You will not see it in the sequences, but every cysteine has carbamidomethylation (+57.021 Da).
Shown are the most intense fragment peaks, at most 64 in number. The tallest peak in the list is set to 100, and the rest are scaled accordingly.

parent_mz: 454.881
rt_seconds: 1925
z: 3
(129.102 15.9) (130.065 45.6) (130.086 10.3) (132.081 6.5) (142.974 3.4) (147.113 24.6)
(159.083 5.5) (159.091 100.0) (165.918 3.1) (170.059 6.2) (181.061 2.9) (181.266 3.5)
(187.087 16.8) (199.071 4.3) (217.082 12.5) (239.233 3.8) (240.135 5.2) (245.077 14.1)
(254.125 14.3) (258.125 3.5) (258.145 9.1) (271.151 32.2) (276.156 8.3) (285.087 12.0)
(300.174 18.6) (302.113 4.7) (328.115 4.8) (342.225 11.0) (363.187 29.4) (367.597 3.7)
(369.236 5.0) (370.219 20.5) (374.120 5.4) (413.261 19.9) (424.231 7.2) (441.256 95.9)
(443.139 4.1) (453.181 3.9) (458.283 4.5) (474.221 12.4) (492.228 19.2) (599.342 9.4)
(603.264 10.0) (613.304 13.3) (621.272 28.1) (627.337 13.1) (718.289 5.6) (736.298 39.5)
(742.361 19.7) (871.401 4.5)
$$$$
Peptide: NRVAWDEESEK - 0.99
Modified residues: none
Formula: C57H87N17O22
Calculated mass: 1361.6212 Da
Share of listed intensity explained: 78%
Bonds covered: 9 of 10
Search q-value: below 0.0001
Protein's organism: Trichoplusia ni
Fragment matches:
  147.113 y(1) +K
  276.156 y(2) +E
  363.187 y(3) +S
  492.228 y(4) +E
  621.272 y(5) +E
  736.298 y(6) +D
  271.151 b(2) +NR
  370.219 b(3) +V
  441.256 b(4) +A
  627.337 b(5) +W
  742.361 b(6) +D
  871.401 b(7) +E
  129.102 y(1)-H2O
  130.086 y(1)-NH3
  258.145 y(2)-H2O
  474.221 y(4)-H2O
  603.264 y(5)-H2O
  718.289 y(6)-H2O
  453.181 y(7)-NH3++
  254.125 b(2)-NH3
  424.231 b(4)-NH3
  342.225 a(3)
  413.261 a(4)
  599.342 a(5)
  199.071 int ES-H2O
  217.082 int ES
  245.077 int DE
  258.125 int AW
  302.113 int WD
  374.120 int DEE
  159.091 imm(W)

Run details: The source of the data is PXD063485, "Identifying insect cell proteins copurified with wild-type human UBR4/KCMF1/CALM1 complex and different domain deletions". In terms of species, the sample is from Trichoplusia ni. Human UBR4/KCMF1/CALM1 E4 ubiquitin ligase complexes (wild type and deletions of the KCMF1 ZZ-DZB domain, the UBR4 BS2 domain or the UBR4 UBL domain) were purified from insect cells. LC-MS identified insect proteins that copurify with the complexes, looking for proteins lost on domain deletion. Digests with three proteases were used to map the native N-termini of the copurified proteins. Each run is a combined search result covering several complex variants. The enzyme used for digestion was trypsin. These are HCD spectra acquired on Orbitrap Exploris 480.